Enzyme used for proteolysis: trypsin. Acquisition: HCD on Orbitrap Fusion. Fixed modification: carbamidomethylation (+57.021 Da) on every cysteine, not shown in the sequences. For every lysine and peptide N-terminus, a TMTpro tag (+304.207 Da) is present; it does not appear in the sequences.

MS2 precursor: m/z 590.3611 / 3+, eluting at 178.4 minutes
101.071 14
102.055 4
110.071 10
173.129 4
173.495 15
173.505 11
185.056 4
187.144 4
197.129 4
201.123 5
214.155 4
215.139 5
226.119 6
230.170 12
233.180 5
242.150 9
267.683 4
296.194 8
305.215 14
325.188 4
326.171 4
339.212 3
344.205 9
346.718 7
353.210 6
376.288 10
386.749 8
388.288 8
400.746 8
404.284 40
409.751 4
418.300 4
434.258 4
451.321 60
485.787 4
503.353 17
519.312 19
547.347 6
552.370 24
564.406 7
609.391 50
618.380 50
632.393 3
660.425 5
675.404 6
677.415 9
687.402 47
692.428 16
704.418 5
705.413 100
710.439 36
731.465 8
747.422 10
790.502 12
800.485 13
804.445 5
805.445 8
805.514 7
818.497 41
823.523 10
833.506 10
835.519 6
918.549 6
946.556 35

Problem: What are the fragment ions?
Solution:
- 451.321: y1
- 552.370: y2
- 609.391: y3
- 710.439: y4
- 823.523: y5
- 404.284: b1
- 503.353: b2
- 618.380: b3
- 705.413: b4
- 818.497: b5
- 946.556: b6
- 267.683: y2-H2O^2
- 296.194: y3-H2O^2
- 692.428: y4-H2O
- 346.718: y4-H2O^2
- 805.514: y5-H2O
- 687.402: b4-H2O
- 800.485: b5-H2O
- 376.288: a1
- 677.415: a4
- 790.502: a5
- 173.129: int SL-CO
- 187.144: int LT-CO
- 197.129: int LT-H2O
- 201.123: int SL
- 214.155: int LQ-CO
- 215.139: int LT
- 242.150: int LQ
- 101.071: imm(Q)
- 305.215: tag ion

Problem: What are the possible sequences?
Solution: VVDSLQLTGTK
Probability: 0.99
Alternatives: none